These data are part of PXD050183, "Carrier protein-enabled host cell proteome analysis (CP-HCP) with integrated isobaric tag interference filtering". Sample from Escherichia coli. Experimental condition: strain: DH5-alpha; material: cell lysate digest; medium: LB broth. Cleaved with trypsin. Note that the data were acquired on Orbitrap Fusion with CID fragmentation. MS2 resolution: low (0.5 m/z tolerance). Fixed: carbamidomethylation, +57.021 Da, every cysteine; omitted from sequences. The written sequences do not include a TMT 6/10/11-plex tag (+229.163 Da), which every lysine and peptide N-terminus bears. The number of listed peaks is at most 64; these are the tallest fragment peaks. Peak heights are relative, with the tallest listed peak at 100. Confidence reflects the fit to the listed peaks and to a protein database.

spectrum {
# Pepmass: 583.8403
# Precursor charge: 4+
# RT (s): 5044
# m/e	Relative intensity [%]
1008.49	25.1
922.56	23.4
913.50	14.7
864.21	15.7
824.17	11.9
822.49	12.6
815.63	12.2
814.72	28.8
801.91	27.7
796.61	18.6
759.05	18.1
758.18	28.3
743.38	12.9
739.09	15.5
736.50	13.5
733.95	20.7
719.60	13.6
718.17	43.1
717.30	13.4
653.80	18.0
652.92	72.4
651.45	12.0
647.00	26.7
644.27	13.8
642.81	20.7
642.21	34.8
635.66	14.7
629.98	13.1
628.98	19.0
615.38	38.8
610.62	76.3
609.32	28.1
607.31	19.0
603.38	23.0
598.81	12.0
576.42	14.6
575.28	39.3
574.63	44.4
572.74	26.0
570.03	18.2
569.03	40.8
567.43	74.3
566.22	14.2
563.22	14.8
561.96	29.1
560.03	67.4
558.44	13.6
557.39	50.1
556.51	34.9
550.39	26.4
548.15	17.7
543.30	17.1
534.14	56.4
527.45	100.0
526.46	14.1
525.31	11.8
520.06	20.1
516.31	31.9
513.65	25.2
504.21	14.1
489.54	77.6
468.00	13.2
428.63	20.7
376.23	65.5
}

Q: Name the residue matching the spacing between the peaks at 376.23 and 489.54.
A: The distance between the peaks is 113.31, which fits the residue mass of leucine or isoleucine (L/I), 113.08.

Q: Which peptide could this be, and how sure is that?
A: EGDVLLGISTSGNSANVIK (0.99)

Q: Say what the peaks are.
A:
y1 376.23
y2 489.54
y8 2+ 516.31
b9 2+ 557.39
y9 2+ 560.03
y10 2+ 610.62
b11 2+ 651.45
y13 2+ 739.09
b5 743.38
b7 913.50
b17 2+ 922.56

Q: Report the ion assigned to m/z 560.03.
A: The ion y9 2+ gives the peak at m/z 560.03; it corresponds to the last 9 residues (SGNSANVIK), charge 2+.

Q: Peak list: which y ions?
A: y1, y2, y8, y9, y10 and y13.

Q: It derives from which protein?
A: Phosphoheptose isomerase (gmhA, P63225), residues 111 to 129.